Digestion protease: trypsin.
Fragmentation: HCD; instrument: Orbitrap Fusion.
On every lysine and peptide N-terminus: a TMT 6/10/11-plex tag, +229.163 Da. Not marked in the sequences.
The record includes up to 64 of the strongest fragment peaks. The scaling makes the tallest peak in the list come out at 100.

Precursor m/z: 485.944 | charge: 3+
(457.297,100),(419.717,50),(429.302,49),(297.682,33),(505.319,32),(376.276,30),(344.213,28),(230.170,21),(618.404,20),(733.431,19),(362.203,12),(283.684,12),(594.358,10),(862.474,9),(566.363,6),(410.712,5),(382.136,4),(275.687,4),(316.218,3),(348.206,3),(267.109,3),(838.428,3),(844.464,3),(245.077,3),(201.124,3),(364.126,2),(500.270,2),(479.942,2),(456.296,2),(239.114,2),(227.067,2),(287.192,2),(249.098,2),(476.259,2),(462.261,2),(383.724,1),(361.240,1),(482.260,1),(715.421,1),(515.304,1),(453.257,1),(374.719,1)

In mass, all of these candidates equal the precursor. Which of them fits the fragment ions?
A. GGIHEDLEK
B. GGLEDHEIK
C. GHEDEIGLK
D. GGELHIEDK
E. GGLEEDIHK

Option A, GGIHEDLEK.

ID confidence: 0.99
Fragment matches:
376.276: y1+
505.319: y2+
618.404: y3+
733.431: y4+
862.474: y5+
500.270: y6++
287.192: b1+
344.213: b2+
457.297: b3+
594.358: b4+
297.682: b4++
362.203: b5++
838.428: b6+
419.717: b6++
476.259: b7++
715.421: y4-H2O+
844.464: y5-H2O+
410.712: b6-H2O++
316.218: a2+
429.302: a3+
566.363: a4+
479.942: prec-H2O+++
227.067: int. ED-H2O
239.114: int. HE-CO
245.077: int. ED
249.098: int. HE-H2O
267.109: int. HE
364.126: int. HED-H2O
382.136: int. HED
230.170: cleaved tag